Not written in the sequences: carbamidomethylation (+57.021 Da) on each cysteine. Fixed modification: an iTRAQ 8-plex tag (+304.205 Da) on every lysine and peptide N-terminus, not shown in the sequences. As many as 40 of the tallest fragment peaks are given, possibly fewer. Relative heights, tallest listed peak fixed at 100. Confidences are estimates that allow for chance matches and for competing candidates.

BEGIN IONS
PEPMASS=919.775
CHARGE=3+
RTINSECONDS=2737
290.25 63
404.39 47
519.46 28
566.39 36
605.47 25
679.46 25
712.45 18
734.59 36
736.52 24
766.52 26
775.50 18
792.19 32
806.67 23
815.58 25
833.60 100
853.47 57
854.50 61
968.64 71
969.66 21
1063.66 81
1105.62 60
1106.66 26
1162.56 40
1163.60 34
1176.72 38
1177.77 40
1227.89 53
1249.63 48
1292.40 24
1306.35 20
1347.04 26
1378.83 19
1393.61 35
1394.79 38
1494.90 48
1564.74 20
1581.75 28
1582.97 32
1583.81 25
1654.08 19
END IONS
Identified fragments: 290.25 [y2+] | 404.39 [b1+] | 566.39 [y4+] | 605.47 [b4+] | 679.46 [y5+] | 734.59 [b5+] | 766.52 [y6+] | 815.58 [b6-H2O+] | 833.60 [b6+] | 853.47 [y7+] | 968.64 [y8+] | 969.66 [y8+ iso1] | 1063.66 [b8+] | 1105.62 [y9+] | 1106.66 [y9+ iso1] | 1162.56 [y10+] | 1163.60 [y10+ iso1] | 1176.72 [b9+] | 1177.77 [y23++] | 1249.63 [y11+] | 1292.40 [b23++] | 1393.61 [y13+] | 1394.79 [y13+ iso1] | 1494.90 [y14+] | 1564.74 [y15-NH3+] | 1581.75 [y15+]
Matches: {"VGGSEVTELSTGSSGHDSSLFEDR": "near certain, 99%"}
Molecular formula: C107[13C]7H181N32[15N]O46; Calculated monoisotopic mass: 2756.3044 Da; Explained intensity: 73%; Bond coverage: 18 of 23; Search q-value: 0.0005; From protein: Bromodomain containing 7 (Brd7, A0A0G2JTM7); Residues: 29-52; Precursor neutral mass: 2756.303 Da

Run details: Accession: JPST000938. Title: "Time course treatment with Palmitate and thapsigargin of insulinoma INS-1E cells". Material from Rattus rattus was analysed. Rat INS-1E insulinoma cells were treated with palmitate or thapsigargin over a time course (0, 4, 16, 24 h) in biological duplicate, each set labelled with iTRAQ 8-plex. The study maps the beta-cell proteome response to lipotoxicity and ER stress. Experimental condition: material: INS-1E insulinoma cells; strain: INS-1E. The digestion used trypsin. Spectra were acquired by CID fragmentation; the instrument was LTQ Orbitrap Velos. The fragment scans are low resolution (about ±0.5 m/z).